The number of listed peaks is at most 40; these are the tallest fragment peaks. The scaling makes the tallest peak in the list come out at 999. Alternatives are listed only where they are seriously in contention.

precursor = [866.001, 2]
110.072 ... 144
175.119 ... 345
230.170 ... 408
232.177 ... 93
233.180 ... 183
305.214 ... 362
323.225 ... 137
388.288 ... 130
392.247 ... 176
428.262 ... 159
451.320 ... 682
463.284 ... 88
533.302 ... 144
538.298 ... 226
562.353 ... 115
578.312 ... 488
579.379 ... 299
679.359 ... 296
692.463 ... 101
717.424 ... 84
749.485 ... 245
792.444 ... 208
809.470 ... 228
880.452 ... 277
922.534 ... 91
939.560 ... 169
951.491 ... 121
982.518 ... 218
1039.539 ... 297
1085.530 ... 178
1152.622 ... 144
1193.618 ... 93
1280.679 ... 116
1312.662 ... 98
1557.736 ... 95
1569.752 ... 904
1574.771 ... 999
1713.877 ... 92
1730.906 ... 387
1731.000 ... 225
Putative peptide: [TMTpro]-SADTLW[Trp->Kynurenin]GIQK[TMTpro] [0.90]
Theoretical neutral mass: 1729.9860 Da
Matched intensity: 44%
Backbone bonds with an ion: 9 of 9
Protein match: L-lactate dehydrogenase A chain (LDHA, P00338)
Position in protein: 319-328
Measured neutral mass: 1729.987 Da
Peak labels: 451.320 is y1 | 578.312 is b3 | 305.214 is whole tag | 579.379 is y2 | 1039.539 is b7 | 679.359 is b4 | 749.485 is y4 | 1731.000 is precursor | 982.518 is b6 | 792.444 is b5 | 392.247 is b1 | 939.560 is y5 | 1152.622 is b8 | 1280.679 is b9 | 562.353 is y2-NH3 | 692.463 is y3 | 922.534 is y5-NH3 | 463.284 is b2

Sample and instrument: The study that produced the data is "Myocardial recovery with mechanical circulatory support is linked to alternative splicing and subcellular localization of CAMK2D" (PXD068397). The origin of the sample is Homo sapiens. Protein digestion was performed with trypsin. Mass spectrometer used: Q Exactive HF-X. Fragment m/z values are singly charged equivalents where a charge could be assigned, and as recorded otherwise.